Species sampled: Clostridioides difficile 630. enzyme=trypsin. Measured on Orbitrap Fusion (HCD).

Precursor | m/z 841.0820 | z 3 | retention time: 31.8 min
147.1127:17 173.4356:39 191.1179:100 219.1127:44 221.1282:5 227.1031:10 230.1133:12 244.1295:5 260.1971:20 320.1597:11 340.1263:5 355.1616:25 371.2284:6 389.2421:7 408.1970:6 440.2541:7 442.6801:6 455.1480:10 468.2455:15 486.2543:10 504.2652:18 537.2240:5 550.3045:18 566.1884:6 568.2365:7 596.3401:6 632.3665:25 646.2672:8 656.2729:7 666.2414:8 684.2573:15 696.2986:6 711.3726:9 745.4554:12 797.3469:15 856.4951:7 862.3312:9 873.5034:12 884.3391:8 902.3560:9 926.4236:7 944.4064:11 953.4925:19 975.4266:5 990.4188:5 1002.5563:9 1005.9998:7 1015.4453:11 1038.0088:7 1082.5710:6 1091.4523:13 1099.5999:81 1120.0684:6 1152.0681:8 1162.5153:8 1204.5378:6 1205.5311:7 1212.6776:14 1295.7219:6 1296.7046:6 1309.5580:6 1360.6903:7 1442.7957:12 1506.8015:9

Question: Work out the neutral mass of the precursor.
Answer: Neutral mass: 2520.224 Da; formula: (m/z − 1.00728) × 3.

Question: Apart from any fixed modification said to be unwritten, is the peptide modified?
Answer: Yes. Present: oxidation on M11.

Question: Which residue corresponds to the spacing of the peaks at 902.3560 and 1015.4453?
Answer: The spacing of 113.0893 matches leucine or isoleucine (L/I), whose residue mass is 113.0841.

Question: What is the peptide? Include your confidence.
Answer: AFTQDDSHIFM[+15.9949]LPEQIKDEIK [99%]

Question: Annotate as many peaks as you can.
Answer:
191.1179	a2
1099.5999	y9
219.1127	b2
355.1616	internal PEQ
632.3665	y5
260.1971	y2
504.2652	y4
550.3045	y9++
147.1127	y1
468.2455	internal LPEQ
1212.6776	y10
1442.7957	y12-CH4SO
873.5034	y7
230.1133	internal TQ
745.4554	y6
1015.4453	b9
320.1597	b3
227.1031	internal PE
486.2543	y4-H2O
711.3726	internal PEQIKD
1002.5563	y8
1506.8015	y12
902.3560	b8
1152.0681	y19++
884.3391	b8-H2O
646.2672	b11-H2O++
1162.5153	b10
389.2421	y3
596.3401	internal PEQIK
1120.0684	y19-CH4SO++
371.2284	y3-H2O
1309.5580	b11
1295.7219	y11-CH4SO
442.6801	b8-H2O++
1082.5710	y9-NH3
408.1970	internal IFM[+15.9949]
244.1295	internal KD
340.1263	internal DSH

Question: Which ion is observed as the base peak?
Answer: m/z 191.1179, ion a2, the first 2 residues (AF), charge 1+, minus CO.

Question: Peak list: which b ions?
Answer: b2, b3, b8, b9, b10 and b11.